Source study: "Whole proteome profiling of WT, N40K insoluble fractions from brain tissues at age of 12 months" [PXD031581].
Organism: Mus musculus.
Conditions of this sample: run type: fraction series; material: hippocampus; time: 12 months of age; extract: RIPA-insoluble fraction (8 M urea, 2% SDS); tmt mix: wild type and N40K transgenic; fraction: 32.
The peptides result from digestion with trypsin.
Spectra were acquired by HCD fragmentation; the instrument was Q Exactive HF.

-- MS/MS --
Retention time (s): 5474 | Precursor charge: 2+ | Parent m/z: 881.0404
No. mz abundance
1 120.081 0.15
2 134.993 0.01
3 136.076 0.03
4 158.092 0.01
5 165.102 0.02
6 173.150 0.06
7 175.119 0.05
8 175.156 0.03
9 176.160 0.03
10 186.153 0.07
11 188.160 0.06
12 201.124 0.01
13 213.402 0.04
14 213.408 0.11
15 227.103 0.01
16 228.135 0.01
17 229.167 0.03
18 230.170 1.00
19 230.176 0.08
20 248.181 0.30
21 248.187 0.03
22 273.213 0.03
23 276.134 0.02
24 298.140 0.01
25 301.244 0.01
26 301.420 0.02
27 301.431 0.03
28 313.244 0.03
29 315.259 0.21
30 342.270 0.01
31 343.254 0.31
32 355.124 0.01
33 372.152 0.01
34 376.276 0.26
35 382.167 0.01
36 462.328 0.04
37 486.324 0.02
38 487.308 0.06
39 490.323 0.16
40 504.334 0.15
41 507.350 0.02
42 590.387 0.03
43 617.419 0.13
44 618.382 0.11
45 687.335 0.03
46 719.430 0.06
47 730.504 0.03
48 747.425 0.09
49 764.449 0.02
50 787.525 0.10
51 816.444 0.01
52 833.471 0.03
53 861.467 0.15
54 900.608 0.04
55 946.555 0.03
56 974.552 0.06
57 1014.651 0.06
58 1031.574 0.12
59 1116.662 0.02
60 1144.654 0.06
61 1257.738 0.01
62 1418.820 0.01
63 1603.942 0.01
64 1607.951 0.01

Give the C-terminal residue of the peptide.
Lysine [K].

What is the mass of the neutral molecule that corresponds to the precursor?
Result 1760.066 Da; calc: (m/z − 1.00728) × 2.

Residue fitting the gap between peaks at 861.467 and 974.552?
They sit 113.085 apart, and that matches leucine or isoleucine (L/I) (residue mass 113.084).

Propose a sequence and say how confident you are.
[+229.1629]-LFQENLGLLQK[+229.1629] [99%]

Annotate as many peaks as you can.
376.276 → y1
504.334 → y2
617.419 → y3
730.504 → y4
787.525 → y5
900.608 → y6
1014.651 → y7
1418.820 → y10
343.254 → b1
490.323 → b2
618.382 → b3
747.425 → b4
861.467 → b5
974.552 → b6
1031.574 → b7
1144.654 → b8
1257.738 → b9
486.324 → y2-H2O
487.308 → y2-NH3
315.259 → a1
462.328 → a2
590.387 → a3
719.430 → a4
833.471 → a5
946.555 → a6
1116.662 → a8
228.135 → int NL
276.134 → int FQ
372.152 → int QEN
120.081 → F immonium
230.170 → whole tag

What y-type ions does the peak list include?
y1, y2, y3, y4, y5, y6, y7 and y10.

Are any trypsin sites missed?
Missed sites: 0.